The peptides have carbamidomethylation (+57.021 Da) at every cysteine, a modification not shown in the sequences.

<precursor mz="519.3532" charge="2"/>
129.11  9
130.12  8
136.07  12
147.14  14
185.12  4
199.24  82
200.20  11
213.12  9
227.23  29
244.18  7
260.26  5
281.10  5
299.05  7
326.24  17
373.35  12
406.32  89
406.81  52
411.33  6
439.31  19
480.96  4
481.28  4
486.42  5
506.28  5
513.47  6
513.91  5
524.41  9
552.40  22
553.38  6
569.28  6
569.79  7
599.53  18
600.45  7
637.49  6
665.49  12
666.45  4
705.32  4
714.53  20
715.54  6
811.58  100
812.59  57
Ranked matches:
  ILPDLILLK, 0.99
Theoretical neutral mass: 1036.6896 Da | Precursor mass error: +2.1 ppm | Measured neutral mass: 1036.692 Da | Stretches of unproven order: none
Peak labels:
y1: 147.14
y2: 260.26
y3: 373.35
y4: 486.42
y5: 599.53
y6: 714.53
y7: 811.58
y7^2: 406.32
b2: 227.23
b4: 439.31
b5: 552.40
b6: 665.49
y1-H2O: 129.11
a2: 199.24
a4: 411.33
a5: 524.41
a6: 637.49
b5 13C: 553.38
y5 13C: 600.45
b6 13C: 666.45
y6 13C: 715.54
y7 13C: 812.59

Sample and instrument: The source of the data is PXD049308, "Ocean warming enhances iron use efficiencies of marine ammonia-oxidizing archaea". The specimen is from Nitrosopumilus maritimus SCM1. The study asks how growth temperature and iron availability interact to shape iron requirements and iron use efficiency in the marine ammonia-oxidizing archaeon Nitrosopumilus maritimus SCM1. Cultures were grown at 23, 27 and 32 °C under low-iron (250 nM) and high-iron (1.25 µM) conditions, and whole-cell proteomes were compared. The sample: strain: SCM1; material: whole cells; medium: trace metal clean medium with 1 mM ammonia. Enzyme: trypsin. MS used: Orbitrap Fusion. MS2 resolution: low (0.5 m/z tolerance).